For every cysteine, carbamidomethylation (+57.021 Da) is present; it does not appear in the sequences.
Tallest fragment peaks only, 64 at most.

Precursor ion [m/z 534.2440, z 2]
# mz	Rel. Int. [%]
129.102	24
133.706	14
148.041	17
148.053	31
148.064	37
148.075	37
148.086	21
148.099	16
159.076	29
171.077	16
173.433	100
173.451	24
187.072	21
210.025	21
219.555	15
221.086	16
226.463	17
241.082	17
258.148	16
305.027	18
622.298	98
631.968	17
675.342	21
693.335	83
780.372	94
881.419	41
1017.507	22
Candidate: DATSASSICR
Est. probability: 0.90
Source protein: RNA-binding protein 44 (Rbm44, Q3V089); Taxon: Mus musculus; Neutral mass: 1066.473 Da
Ions assigned: 159.076 a2, 187.072 b2, 622.298 y5, 693.335 y6, 780.372 y7, 881.419 y8

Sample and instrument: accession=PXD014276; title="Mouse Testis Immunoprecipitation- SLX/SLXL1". The biological source of the sample is Mus musculus. Conditions of this sample: material: testis lysate; treatment: SLX/SLXL1 antibody immunoprecipitation. For digestion, trypsin was used. Fragmentation technique: HCD.